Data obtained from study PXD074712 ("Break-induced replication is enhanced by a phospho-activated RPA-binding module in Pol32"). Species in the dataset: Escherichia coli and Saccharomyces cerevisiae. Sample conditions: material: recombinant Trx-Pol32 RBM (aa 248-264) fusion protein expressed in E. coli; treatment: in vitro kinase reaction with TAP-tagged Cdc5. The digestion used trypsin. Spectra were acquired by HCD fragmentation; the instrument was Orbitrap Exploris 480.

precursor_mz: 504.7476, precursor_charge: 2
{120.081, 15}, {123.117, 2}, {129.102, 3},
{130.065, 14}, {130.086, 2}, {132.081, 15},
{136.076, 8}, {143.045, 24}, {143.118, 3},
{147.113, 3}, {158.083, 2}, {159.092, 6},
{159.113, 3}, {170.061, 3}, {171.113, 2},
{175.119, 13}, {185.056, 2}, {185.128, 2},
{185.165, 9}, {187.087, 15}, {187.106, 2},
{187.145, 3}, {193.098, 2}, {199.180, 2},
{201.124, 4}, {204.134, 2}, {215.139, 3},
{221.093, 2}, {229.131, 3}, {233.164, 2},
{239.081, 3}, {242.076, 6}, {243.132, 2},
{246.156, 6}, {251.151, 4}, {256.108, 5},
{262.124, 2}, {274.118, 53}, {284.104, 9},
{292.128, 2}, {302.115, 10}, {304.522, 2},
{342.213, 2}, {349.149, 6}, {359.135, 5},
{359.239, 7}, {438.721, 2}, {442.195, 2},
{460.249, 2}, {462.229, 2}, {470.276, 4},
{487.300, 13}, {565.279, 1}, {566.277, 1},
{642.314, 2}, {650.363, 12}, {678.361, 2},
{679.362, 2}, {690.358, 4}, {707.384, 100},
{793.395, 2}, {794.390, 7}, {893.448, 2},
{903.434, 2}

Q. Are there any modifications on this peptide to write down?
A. No, none.

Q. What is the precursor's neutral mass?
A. Result 1007.481 Da; calc: (m/z − 1.00728) × 2.

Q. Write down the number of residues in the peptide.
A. Peptide length = 8 residues.

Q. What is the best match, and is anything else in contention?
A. DWGYQLAR (prob. 99%)

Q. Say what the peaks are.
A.
ion	m/z
y1	175.119
y2	246.156
y3	359.239
y4	487.300
y5	650.363
y6	707.384
b2	302.115
b3	359.135
y2-NH3	229.131
y3-NH3	342.213
y4-NH3	470.276
y6-NH3	690.358
y7-NH3++	438.721
b2-H2O	284.104
a2	274.118
internal LA	185.128
internal GY-CO	193.098
internal GY	221.093
internal YQ	292.128
internal GYQ	349.149
imm. Y	136.076
imm. W	159.092

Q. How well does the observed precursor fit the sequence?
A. Error -1.8 ppm vs. calculated m/z 504.7485.

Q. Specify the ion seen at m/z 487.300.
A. m/z 487.300 corresponds to y4, i.e. the last 4 residues (QLAR), charge 1+.